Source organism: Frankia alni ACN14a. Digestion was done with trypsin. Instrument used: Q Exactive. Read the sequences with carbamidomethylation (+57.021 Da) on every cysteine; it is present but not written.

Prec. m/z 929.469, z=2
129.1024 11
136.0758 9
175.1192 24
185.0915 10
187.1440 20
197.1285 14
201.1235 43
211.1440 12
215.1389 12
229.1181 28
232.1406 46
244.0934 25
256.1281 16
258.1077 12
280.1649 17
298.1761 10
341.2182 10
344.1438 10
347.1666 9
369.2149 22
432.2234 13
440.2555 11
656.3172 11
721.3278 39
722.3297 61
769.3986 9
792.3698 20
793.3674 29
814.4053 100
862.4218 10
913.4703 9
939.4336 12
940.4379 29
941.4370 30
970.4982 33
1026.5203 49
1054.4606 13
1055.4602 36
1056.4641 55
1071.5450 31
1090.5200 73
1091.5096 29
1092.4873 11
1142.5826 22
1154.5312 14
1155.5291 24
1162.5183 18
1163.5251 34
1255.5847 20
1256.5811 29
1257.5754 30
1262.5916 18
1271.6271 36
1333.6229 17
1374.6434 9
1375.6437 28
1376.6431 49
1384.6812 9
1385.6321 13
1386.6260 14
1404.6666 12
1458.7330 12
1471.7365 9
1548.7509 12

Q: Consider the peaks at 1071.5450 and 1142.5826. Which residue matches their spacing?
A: The two peaks differ by 71.0376; this matches alanine (A), residue mass 71.0371.

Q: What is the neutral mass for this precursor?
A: From (m/z − 1.00728) × 2 we get 1856.923 Da.

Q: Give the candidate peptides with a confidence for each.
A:
- SAVESIEATGVPGLDEAGR | 0.99

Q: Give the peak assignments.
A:
175.1192: y1
232.1406: y2
432.2234: y4
814.4053: y8
913.4703: y9
970.4982: y10
1071.5450: y11
1142.5826: y12
1271.6271: y13
1471.7365: y15
1026.5203: b11-H2O
258.1077: internal EAG

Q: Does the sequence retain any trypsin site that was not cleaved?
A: None present.

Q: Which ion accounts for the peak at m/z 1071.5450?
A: The ion y11 accounts for m/z 1071.5450: the last 11 residues (TGVPGLDEAGR), charge 1+.

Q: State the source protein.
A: NADH dehydrogenase/NAD(P)H nitroreductase (FRAAL5471, Q0REK4), residues 3 to 21.